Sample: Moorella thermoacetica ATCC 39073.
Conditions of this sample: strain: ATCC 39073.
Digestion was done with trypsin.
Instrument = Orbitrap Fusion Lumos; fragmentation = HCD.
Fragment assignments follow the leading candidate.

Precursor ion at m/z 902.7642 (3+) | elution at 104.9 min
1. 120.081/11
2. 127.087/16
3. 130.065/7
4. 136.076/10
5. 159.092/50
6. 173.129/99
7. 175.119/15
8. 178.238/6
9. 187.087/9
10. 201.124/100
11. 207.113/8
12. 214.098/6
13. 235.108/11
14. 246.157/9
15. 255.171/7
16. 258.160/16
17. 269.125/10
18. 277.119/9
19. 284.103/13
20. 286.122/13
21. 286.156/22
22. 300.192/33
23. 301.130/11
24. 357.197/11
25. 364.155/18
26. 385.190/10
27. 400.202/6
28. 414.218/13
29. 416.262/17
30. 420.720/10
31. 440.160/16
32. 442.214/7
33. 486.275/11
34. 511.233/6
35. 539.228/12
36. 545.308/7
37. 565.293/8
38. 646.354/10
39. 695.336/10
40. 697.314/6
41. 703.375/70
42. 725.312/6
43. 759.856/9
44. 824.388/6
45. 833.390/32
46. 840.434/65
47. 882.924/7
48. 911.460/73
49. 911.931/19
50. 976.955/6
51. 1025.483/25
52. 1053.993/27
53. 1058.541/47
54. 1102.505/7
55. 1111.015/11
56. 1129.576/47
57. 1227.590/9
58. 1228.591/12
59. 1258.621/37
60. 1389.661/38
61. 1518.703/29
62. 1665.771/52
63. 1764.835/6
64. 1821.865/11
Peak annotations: 175.12 [y1 +R], 246.16 [y2 +A], 416.26 [y4 +AV], 545.31 [y5 +E], 646.35 [y6 +T], 703.38 [y7 +G], 840.43 [y8 +H], 420.72 [y8^2+], 1058.54 [y10 +FA], 1129.58 [y11 +A], 565.29 [y11^2+], 1258.62 [y12 +E], 1389.66 [y13 +M], 695.34 [y13^2+], 1518.70 [y14 +E], 759.86 [y14^2+], 1665.77 [y15 +F], 833.39 [y15^2+], 1764.84 [y16 +V], 882.92 [y16^2+], 1821.87 [y17 +G], 976.96 [y18^2+ +M], 1025.48 [y19^2+ +P], 1053.99 [y20^2+ +G], 1111.02 [y21^2+ +N], 201.12 [b2 +TV], 300.19 [b3 +V], 486.28 [b4 +W], 824.39 [y15-H2O^2+], 1102.51 [y21-NH3^2+], 173.13 [a2], 258.16 [internal VW-CO], 269.13 [internal NGP], 277.12 [internal FE], 286.12 [internal GPM], 286.16 [internal VW], 301.13 [internal WN], 385.19 [internal PMGV], 400.20 [internal VWN], 120.08 [F immonium], 159.09 [W immonium]
Proposed peptide: TVVWNGPMGVFEMEAFAHGTEAVAR
Certainty: 99%
Modified residues: none; Formula: C121H180N32O35S2; Mass error: -0.8 ppm; Share of listed intensity explained: 77%; Cleavages seen: 21 of 24; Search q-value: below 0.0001; Precursor neutral mass: 2705.271 Da